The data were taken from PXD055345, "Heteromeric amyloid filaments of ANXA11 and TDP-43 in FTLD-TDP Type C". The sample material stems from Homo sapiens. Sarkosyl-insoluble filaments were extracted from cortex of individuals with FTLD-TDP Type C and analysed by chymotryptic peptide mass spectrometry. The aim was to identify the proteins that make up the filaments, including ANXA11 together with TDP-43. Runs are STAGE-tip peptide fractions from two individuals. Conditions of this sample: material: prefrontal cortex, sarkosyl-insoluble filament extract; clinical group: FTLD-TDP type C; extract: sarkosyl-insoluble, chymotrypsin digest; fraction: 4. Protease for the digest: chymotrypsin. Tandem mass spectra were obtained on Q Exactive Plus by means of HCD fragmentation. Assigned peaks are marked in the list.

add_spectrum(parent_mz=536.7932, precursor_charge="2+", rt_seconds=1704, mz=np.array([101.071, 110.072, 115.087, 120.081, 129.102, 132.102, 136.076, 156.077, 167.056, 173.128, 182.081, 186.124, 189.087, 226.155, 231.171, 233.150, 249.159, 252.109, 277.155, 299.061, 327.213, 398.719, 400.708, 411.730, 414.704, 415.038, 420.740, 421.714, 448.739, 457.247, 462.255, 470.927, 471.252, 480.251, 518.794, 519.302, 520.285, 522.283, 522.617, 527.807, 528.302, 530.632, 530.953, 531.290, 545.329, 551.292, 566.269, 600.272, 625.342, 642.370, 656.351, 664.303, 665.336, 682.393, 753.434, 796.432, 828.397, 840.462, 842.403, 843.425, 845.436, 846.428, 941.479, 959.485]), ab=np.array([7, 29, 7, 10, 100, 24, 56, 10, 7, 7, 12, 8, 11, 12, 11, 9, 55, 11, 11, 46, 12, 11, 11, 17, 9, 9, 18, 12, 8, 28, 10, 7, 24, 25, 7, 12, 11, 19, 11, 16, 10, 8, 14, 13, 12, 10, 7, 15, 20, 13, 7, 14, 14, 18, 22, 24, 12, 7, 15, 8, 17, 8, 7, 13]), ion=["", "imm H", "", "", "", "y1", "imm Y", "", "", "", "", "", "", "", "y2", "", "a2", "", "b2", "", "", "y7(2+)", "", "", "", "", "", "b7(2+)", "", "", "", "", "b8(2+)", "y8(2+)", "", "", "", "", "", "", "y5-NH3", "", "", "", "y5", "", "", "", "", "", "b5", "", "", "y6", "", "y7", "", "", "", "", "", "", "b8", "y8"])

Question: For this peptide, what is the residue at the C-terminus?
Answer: L/I, that is, leucine or isoleucine.

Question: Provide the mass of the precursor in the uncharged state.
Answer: 1071.572 Da, the result of (m/z minus 1.00728) times 2.

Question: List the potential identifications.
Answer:
- IYNHKGEVL [0.99]

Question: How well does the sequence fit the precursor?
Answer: We calculate m/z 536.7929, so the error is +0.5 ppm.

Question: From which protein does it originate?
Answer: AP-2 complex subunit mu (AP2M1, Q96CW1), residues 7 to 15.